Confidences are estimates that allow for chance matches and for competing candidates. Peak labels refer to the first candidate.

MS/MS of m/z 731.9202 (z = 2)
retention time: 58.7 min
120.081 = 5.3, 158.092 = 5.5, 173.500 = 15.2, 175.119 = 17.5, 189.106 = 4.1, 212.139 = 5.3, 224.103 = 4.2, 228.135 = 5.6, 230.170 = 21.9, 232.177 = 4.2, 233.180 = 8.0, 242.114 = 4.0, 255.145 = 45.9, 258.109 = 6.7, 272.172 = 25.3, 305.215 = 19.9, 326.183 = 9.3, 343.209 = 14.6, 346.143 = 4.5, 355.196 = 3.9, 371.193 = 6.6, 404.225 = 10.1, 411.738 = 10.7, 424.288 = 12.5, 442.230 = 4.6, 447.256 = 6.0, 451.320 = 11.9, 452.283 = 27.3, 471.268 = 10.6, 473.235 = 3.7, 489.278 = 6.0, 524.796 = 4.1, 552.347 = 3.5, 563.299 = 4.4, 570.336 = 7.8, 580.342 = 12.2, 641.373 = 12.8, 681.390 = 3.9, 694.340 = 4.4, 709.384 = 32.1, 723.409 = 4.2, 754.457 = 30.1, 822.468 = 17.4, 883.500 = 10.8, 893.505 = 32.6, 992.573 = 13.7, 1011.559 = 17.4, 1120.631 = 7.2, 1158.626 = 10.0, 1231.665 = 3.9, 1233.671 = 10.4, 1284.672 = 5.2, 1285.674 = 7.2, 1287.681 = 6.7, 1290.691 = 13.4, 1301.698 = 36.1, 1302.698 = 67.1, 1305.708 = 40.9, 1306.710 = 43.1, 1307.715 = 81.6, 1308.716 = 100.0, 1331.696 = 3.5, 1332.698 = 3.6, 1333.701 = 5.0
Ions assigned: 120.08: imm. F | 158.09: y1-NH3 | 175.12: y1 | 255.15: y2-NH3 | 272.17: y2 | 305.22: intact tag | 326.18: y3-NH3 | 343.21: y3 | 371.19: internal QEL | 424.29: a1 | 442.23: internal QELA | 452.28: b1 | 471.27: y4 | 552.35: a2 | 570.34: y5 | 580.34: b2 | 641.37: y6 | 681.39: a3 | 709.38: b3 | 723.41: precursor-NH3^2 | 754.46: y7 | 822.47: b4 | 883.50: y8 | 893.51: b5 | 992.57: b6 | 1011.56: y9 | 1120.63: b7
Potential peptides: {"(tmtpro)-FQELAVQAPR": "near certain"}
Explained intensity: 41%
Bonds covered: 9 of 9
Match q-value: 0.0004
From protein: Leucine-rich repeat LGI family, member 3 (Lgi3, D3ZN61)
Protein positions: 505-514
Residues the ladder does not order: none

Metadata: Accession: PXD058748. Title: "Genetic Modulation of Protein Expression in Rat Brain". Sampled organism(s): Rattus norvegicus. Sample details: material: whole brain. The digesting enzyme was trypsin. Acquisition: HCD on Orbitrap Fusion.